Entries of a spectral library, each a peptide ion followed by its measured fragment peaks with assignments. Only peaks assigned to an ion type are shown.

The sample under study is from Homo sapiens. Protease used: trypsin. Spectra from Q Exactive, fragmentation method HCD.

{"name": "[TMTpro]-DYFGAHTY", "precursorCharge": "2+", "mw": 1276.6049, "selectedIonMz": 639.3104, "peak_list": [[110.072,100,"immonium H"],[787.395,31,"b4"],[858.432,25,"b5"],[583.305,14,"b2"],[420.241,14,"b1"],[830.437,14,"a5"],[402.177,11,"y3-H2O"],[239.114,9,"int. HT"],[120.081,8,"immonium F"],[730.373,8,"b3"],[209.103,5,"int. AH"],[702.379,4,"a3"],[182.081,4,"y1"],[555.310,3,"a2"],[420.188,3,"y3"],[283.129,3,"y2"],[136.076,3,"immonium Y"],[266.125,2,"int. GAH"],[181.108,2,"int. AH-CO"],[530.235,2,"y5-H2O"],[211.119,2,"int. HT-CO"],[221.103,2,"int. HT-H2O"],[305.214,2,"intact tag"],[677.304,1,"y6-H2O"],[840.363,1,"y7-H2O"],[473.214,1,"y4-H2O"],[548.773,1,"b7 2+"],[265.118,1,"y2-H2O"],[367.172,1,"int. GAHT"]]}
Confidence in the match: firm